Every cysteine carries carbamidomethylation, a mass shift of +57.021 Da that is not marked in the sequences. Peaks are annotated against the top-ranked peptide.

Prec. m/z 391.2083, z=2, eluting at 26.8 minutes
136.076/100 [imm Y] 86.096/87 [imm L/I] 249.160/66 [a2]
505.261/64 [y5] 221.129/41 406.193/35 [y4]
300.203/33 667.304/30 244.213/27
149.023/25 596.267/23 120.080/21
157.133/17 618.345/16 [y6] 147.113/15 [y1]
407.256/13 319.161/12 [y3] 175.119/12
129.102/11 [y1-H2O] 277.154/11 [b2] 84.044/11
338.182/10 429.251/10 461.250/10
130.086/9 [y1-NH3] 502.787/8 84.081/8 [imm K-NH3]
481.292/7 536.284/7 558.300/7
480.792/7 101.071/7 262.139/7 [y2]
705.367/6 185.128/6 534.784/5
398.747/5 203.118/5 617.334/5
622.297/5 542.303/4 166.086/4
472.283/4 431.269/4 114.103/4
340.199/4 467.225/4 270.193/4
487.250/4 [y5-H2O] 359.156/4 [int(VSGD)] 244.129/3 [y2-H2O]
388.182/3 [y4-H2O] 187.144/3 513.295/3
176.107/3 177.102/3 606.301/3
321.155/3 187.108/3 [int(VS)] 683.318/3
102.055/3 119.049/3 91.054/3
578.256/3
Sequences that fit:
* YIVSGDK [99%]
Monoisotopic mass: 780.4018 Da
Explained intensity: 52%
Backbone bonds with an ion: 6 of 6
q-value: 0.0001
Source protein: Phosphoglucomutase/phosphomannomutase family protein (EHI_185280, C4M3Z6)
Position in protein: 347-353
Observed mass: 780.402 Da
Stretches of unproven order: none

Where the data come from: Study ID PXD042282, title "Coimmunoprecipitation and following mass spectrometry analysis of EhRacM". Material from Entamoeba histolytica HM-1:IMSS was analysed. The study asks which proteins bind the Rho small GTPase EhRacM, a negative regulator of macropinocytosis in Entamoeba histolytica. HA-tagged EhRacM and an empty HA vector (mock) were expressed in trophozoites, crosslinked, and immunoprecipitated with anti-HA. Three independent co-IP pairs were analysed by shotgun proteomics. Sample conditions: strain: HM-1:IMSS; material: trophozoites; genotype: empty vector (pEhEx-HA mock); treatment: DSP crosslinking; medium: BIS medium; extract: anti-HA co-immunoprecipitation eluate. The digesting enzyme was trypsin. The experiment used Orbitrap Fusion Lumos as its mass spectrometer.